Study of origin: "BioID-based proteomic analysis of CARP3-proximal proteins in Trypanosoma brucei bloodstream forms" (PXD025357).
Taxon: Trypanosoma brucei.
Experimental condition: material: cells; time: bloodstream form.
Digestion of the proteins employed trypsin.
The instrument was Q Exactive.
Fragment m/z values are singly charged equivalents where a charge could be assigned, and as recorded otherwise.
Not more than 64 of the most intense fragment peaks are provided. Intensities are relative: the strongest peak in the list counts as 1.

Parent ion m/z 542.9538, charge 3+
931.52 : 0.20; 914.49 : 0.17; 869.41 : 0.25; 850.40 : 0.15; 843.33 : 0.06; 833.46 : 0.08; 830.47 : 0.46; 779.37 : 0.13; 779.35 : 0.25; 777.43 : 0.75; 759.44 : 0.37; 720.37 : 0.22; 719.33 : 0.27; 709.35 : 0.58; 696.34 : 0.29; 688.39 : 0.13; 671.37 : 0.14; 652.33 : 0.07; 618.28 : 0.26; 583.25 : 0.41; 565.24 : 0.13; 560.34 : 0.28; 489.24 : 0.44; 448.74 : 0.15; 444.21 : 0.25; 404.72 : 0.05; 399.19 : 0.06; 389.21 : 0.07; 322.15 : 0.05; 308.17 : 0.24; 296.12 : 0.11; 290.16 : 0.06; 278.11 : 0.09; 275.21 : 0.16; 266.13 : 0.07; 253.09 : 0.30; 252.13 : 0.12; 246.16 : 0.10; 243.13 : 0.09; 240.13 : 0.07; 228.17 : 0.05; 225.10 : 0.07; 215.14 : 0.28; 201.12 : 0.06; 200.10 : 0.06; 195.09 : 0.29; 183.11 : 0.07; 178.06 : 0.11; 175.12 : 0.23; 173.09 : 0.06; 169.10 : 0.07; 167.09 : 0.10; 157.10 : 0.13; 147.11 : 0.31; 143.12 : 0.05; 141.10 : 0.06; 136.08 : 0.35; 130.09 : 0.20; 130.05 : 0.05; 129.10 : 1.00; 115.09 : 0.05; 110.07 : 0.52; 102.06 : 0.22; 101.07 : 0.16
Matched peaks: y1 +K (147.11) | y2 +K (275.21) | y5 +GEV (560.34) | y6 +Q (688.39) | y7 +A (759.44) | y8 +A (830.47) | y9 +T (931.52) | b2 +GH (195.09) | b3 +A (266.13) | b6 +STE (583.25) | b7 +L (696.34) | b8++ +T (399.19) | y1-H2O (129.10) | y1-NH3 (130.09) | y6-NH3 (671.37) | y9-NH3 (914.49) | b6-H2O (565.24) | b8-H2O (779.37) | b9-H2O (850.40) | b13-H2O++ (618.28) | a2 (167.09) | imm(Q) (101.07) | imm(E) (102.06) | imm(H) (110.07)
Best candidate: GHASTELTAAQGEVKK
Assignment confidence: 99%
Modified residues: none
Elemental formula: C68H115N21O25
Calculated mass: 1625.8373 Da
Precursor mass error: +1.4 ppm
Bonds covered: 10 of 15
From protein: WD repeat-containing protein 19 (Tb11.03.0880, Q387M5)
Position in protein: 798-813
Protein's organism: Trypanosoma brucei
Residues the ladder does not order: G1-H2, S4-E6, G12-V14